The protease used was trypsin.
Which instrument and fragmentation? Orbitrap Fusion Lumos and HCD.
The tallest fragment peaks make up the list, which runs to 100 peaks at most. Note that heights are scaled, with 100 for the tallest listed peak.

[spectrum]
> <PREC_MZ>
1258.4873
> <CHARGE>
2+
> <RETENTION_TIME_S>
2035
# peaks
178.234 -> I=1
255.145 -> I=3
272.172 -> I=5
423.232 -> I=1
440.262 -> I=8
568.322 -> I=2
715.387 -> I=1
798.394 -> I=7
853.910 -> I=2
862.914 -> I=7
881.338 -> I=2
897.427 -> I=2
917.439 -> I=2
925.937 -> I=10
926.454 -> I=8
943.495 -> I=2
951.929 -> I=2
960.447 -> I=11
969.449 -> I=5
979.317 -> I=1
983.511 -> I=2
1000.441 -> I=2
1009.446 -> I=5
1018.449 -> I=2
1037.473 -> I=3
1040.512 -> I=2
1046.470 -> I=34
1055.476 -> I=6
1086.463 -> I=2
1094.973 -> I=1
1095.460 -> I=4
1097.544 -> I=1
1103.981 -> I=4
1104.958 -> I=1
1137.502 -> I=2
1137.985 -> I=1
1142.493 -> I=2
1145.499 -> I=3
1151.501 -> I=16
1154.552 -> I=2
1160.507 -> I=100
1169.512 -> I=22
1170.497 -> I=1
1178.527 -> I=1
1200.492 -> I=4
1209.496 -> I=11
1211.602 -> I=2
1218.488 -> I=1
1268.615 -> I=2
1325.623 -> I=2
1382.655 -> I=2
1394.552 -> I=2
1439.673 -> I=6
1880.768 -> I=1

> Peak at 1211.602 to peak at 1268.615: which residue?
The separation is 57.013, consistent with glycine (G) at residue mass 57.021.

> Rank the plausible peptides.
(+42.01)-ADGDS(+79.97)GS(+79.97)ERGGGGGGGGGPGGFQPAPR - 99%

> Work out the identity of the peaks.
272.172: y(2)
440.262: y(4)
568.322: y(5)
715.387: y(6)
983.511: y(10)
1040.512: y(11)
1097.544: y(12)
1154.552: y(13)
1211.602: y(14)
1268.615: y(15)
1325.623: y(16)
1382.655: y(17)
1439.673: y(18)
798.394: y(19)++
862.914: y(20)++
255.145: y(2)-NH3
423.232: y(4)-NH3
853.910: y(20)-H2O++
897.427: y(21)-H3PO4++
925.937: y(22)-H3PO4++
1009.446: y(23)-H3PO4++
1095.460: y(25)-H3PO4++
979.317: b(9)-H3PO4
1209.496: p-H3PO4++

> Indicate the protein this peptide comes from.
Transcriptional regulator protein Pur-beta (Purb, O35295), residues 2 to 28.

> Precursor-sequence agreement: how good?
The expected m/z is 1258.4848, making the error +2.0 ppm.

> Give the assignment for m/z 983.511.
mz=983.511; ion=y(10); description=the last 10 residues (GPGGFQPAPR), charge 1+

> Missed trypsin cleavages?
The chain stayed uncut after R9, which makes 1.